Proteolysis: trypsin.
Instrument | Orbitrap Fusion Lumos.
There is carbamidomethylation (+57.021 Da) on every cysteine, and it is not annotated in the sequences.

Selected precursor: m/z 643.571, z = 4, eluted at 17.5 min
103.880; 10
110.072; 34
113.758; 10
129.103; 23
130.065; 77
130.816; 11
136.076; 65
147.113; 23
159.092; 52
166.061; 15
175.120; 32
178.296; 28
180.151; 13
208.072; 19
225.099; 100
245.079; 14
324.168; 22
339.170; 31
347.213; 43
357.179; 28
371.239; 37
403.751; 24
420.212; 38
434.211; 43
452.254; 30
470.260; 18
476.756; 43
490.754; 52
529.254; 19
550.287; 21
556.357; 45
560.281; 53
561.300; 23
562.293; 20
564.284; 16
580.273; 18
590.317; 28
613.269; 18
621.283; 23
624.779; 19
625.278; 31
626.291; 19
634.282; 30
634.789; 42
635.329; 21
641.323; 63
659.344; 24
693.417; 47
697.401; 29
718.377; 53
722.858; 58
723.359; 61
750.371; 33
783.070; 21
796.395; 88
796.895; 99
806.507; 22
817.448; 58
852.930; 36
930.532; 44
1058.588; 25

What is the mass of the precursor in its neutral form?
2570.255 Da, i.e. (m/z − 1.00728) × 4.

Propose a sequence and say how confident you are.
SHVKDHYIFYCEGELHGKPVR
Assignment confidence: secure

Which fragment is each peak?
immonium H = 110.072 | immonium Y = 136.076 | y_1+ = 175.120 | b_2+ = 225.099 | b_3+ = 324.168 | y_6++ = 347.213 | y_3+ = 371.239 | y_7++ = 403.751 | b_7++ = 434.211 | b_4+ = 452.254 | b_8++ = 490.754 | y_5+ = 556.357 | y_10++ = 561.300 | b_9++ = 564.284 | y_11++ = 641.323 | y_6+ = 693.417 | y_12++ = 722.858 | y_12++ isotope = 723.359 | y_19+++ = 783.070 | y_13++ = 796.395 | y_13++ isotope = 796.895 | y_7+ = 806.507 | y_14++ = 852.930

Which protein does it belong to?
Lipocalin-1 (LCN1, P31025), residues 109 to 129.

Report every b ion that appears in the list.
b2, b3, b4, b7, b8 and b9.